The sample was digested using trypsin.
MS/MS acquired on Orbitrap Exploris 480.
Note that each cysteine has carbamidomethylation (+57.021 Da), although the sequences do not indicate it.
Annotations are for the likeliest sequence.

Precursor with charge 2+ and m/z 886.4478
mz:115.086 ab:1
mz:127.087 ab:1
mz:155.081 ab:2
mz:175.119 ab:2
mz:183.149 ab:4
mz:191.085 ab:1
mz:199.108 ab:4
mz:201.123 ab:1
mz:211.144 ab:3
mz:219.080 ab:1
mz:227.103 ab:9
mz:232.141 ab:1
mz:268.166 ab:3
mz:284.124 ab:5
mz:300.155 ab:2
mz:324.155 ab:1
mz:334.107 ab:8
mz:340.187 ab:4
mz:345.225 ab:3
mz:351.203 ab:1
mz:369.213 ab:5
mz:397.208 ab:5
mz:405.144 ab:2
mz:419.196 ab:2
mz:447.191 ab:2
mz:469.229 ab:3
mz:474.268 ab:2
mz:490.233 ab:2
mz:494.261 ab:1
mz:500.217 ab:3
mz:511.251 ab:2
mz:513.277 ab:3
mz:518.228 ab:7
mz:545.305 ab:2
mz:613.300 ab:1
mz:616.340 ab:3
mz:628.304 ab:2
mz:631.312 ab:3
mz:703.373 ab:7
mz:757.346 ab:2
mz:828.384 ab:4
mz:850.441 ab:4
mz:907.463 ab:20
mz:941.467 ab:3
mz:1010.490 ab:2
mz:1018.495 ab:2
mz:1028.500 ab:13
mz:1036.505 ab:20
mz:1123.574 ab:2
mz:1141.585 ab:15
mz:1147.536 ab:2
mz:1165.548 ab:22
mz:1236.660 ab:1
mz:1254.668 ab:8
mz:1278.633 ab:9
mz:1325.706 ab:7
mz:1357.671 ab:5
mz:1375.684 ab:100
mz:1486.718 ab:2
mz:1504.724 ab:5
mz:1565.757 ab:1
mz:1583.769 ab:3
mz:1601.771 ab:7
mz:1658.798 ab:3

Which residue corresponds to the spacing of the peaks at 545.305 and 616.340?
The residue matching the gap of 71.035 is alanine (A), residue mass 71.037.

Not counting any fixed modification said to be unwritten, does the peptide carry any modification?
The answer is no.

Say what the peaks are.
175.119,y1
232.141,y2
345.225,y3
474.268,y4
545.305,y5
616.340,y6
703.373,y7
850.441,y8
907.463,y9
1036.505,y10
1165.548,y11
1278.633,y12
1375.684,y13
1504.724,y14
1601.771,y15
1658.798,y16
268.166,b3
397.208,b4
494.261,b5
1018.495,y10-H2O
1147.536,y11-H2O
631.312,y12-NH3²⁺
1357.671,y13-H2O
1486.718,y14-H2O
1583.769,y15-H2O
369.213,a4
127.087,int(GP-CO)
155.081,int(GP)
183.149,int(PL-CO)
199.108,int(PE-CO)
211.144,int(PL)
227.103,int(PE)
284.124,int(GPE)
300.155,int(ELG)
324.155,int(PEP)
340.187,int(EPL)
469.229,int(EPLE)

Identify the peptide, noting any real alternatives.
1. LGPEPLEEGFSAAELGR (secure, 99%)

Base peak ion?
The ion y13 accounts for m/z 1375.684: the last 13 residues (PLEEGFSAAELGR), charge 1+.

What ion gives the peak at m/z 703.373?
That's y7 at m/z 703.373, in other words the last 7 residues (SAAELGR), charge 1+.

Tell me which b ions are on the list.
b3, b4 and b5.

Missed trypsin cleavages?
None were missed.